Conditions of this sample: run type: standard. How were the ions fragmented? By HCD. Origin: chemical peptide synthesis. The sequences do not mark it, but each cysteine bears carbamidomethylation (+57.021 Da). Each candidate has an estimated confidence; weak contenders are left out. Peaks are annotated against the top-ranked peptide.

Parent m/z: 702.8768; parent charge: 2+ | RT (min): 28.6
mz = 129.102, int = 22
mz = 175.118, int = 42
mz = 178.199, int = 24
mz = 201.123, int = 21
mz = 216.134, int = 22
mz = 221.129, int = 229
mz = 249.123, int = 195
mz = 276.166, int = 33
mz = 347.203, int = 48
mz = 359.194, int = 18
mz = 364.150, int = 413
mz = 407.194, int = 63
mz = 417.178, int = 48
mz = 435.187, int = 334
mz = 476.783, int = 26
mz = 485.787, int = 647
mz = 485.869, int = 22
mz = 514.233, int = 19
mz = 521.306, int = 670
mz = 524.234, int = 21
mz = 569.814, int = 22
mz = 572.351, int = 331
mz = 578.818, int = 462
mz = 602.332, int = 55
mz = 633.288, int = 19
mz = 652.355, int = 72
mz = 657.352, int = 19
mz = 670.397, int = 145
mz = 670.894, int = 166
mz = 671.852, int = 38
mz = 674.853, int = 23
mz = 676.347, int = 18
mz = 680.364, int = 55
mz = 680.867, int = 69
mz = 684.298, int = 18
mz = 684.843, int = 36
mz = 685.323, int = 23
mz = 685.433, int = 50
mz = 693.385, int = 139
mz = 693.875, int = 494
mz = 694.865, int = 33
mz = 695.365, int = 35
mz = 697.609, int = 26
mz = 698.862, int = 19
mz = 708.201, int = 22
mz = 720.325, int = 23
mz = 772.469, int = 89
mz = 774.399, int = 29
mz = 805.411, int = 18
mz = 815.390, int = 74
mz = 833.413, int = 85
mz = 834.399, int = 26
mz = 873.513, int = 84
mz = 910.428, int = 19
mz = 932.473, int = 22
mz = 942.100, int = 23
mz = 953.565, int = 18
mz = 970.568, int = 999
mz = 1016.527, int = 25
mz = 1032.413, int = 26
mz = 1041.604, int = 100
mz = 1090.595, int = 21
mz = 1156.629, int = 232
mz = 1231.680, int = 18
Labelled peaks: 175.12 -> y1+, 201.12 -> internal SL, 221.13 -> a2+, 249.12 -> b2+, 276.17 -> y2+, 347.20 -> y3+, 364.15 -> b3+, 407.19 -> a4+, 417.18 -> b4-H2O+, 435.19 -> b4+, 476.78 -> y9-H2O++, 485.79 -> y9++, 514.23 -> b5-H2O+, 521.31 -> y10++, 569.81 -> y11-H2O++, 572.35 -> y5+, 578.82 -> y11++, 633.29 -> b6+, 652.36 -> y12++, 685.43 -> y6+, 693.88 -> precursor-H2O++, 720.33 -> b7+, 772.47 -> y7+, 815.39 -> b8-H2O+, 873.51 -> y8+, 970.57 -> y9+, 1041.60 -> y10+, 1156.63 -> y11+
First choice: TFDAPTSLPKATR
Assignment confidence: 0.99
Mods: none | Chemical formula: C62H101N17O20 | Monoisotopic mass: 1403.7409 Da | Error: -1.3 ppm | Bonds covered: 11 of 12 | Order taken from the database: P9-K10